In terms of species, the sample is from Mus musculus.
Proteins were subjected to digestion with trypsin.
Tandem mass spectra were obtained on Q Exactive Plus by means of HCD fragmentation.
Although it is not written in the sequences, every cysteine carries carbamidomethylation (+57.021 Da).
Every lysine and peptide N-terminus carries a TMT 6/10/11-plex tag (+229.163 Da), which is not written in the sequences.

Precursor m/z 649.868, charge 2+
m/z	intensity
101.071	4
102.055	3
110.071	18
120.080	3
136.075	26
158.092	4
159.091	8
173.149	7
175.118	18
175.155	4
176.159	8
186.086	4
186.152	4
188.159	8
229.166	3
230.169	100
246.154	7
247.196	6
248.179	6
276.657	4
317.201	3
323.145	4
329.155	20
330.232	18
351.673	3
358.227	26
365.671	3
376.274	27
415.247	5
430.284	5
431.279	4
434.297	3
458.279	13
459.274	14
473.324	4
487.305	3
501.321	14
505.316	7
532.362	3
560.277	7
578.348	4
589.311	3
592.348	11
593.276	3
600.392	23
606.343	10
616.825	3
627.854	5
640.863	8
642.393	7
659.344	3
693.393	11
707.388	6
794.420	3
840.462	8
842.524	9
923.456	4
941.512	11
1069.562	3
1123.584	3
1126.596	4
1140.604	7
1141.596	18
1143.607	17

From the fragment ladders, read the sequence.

A precursor at m/z 649.868 with charge 2+ means a neutral mass of 1297.721 Da.

y ladder (C-terminus first), start = water + proton (19.018):
y1 376.274: +357.256 = K(+229.16)
y2 505.316: +129.042 = E
y3 592.348: +87.032 = S
y4 693.393: +101.045 = T
y5 840.462: +147.069 = F
y6 941.512: +101.050 = T
From the final y ion to the full peptide (MH+): 357.22 = Q with the terminal +229.16

b ladder as read from the N-terminus, with a proton (1.007) as the base:
b1 358.227: +357.220 = Q with the terminal +229.16
b2 459.274: +101.047 = T
b3 606.343: +147.069 = F
b4 707.388: +101.045 = T
b5 794.420: +87.032 = S
b6 923.456: +129.036 = E
From the final b ion to the full peptide (MH+, water subtracted): 357.26 = K(+229.16)

Sequence matched: QTFTSEK (theoretical mass 1297.728 Da).

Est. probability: 0.99
Peaks accounted for: 376.27 [y1], 505.32 [y2], 592.35 [y3], 693.39 [y4], 840.46 [y5], 941.51 [y6], 358.23 [b1], 459.27 [b2], 606.34 [b3], 707.39 [b4], 794.42 [b5], 923.46 [b6], 487.31 [y2-H2O], 589.31 [b3-NH3], 330.23 [a1], 431.28 [a2], 578.35 [a3], 640.86 [p-H2O++], 101.07 [imm(Q)], 102.06 [imm(E)], 120.08 [imm(F)], 230.17 [tag ion]